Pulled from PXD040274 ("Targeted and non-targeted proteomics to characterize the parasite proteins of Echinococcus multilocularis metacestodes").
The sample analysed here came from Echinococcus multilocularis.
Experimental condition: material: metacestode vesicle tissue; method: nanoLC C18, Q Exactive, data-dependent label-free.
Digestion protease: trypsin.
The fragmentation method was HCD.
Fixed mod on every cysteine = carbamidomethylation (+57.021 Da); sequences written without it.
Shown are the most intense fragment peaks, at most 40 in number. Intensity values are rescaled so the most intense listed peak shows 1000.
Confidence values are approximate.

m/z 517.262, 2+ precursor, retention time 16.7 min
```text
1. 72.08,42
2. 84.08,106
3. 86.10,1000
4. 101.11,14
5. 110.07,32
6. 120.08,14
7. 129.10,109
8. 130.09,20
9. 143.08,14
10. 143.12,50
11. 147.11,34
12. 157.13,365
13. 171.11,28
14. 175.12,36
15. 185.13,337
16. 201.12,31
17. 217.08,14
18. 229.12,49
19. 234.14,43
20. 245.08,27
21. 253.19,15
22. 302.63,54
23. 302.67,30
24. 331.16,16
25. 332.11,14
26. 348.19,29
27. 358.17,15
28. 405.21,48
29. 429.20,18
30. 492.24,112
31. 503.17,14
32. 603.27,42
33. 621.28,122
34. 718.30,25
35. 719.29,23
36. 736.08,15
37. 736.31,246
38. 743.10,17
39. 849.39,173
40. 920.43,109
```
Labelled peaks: 86.10 L/I immonium; 157.13 a2; 185.13 b2; 736.31 y7; 849.39 y8; 621.28 y6; 492.24 y5; 920.43 y9; 129.10 y1-H2O; 84.08 K-NH3 immonium; 302.63 y6-NH3²⁺; 229.12 internal-ID; 405.21 y4; 234.14 y2; 603.27 y6-H2O; 147.11 y1; 201.12 internal-ID-CO; 348.19 y3; 245.08 internal-DE; 718.30 y7-H2O; 719.29 y7-NH3; 130.09 y1-NH3; 429.20 internal-AIDE; 331.16 y3-NH3; 332.11 internal-DES; 101.11 K immonium; 217.08 internal-ES
Candidate: IAIDESGNSK
Chance of being right: 99%
Molecular formula: C42H72N12O18; Cleavages seen: 9 of 9; Neutral mass: 1032.509 Da